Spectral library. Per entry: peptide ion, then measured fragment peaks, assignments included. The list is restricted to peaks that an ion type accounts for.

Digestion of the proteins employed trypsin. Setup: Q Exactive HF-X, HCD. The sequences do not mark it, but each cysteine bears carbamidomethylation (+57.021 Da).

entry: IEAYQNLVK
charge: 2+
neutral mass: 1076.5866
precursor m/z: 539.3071
No. m/e rel_int ion
1 101.073 0.17 immonium Q
2 102.057 0.12 immonium E
3 129.104 0.75 y1-H2O+
4 130.088 0.23 y1-NH3+
5 136.078 0.29 immonium Y
6 147.115 0.43 y1+
7 215.142 1.00 a2+
8 243.137 0.73 b2+
9 314.175 0.12 b3+
10 473.316 0.13 y4+
11 601.379 0.15 y5+
12 764.442 0.25 y6+
13 835.478 0.91 y7+
14 946.508 0.09 y8-H2O+
15 964.521 0.45 y8+
Match confidence: high